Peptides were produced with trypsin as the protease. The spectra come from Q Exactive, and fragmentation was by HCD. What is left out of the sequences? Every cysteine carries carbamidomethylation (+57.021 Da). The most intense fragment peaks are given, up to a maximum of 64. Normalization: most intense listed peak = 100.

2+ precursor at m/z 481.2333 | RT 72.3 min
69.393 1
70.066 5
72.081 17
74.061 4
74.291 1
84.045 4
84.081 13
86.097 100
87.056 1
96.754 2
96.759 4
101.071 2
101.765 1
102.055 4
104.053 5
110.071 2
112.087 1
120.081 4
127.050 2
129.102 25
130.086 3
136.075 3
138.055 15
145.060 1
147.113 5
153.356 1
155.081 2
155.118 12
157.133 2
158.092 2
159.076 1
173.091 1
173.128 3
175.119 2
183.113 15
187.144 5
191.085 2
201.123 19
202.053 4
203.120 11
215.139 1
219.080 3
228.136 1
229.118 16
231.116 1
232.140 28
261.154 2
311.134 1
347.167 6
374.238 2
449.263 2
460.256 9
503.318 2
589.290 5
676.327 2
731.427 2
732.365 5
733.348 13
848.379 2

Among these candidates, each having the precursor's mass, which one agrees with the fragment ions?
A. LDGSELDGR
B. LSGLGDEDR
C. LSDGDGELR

Chosen: A (LDGSELDGR).

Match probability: 0.99
Fragment annotation:
84.045 → imm E-H2O
86.097 → imm L/I
102.055 → imm E
112.087 → imm R-NH3
127.050 → internal GS-H2O
145.060 → internal GS
158.092 → y_1-NH3
175.119 → y_1
201.123 → a_2
229.118 → b_2
232.140 → y_2
347.167 → y_3
460.256 → y_4
589.290 → y_5
676.327 → y_6
733.348 → y_7
848.379 → y_8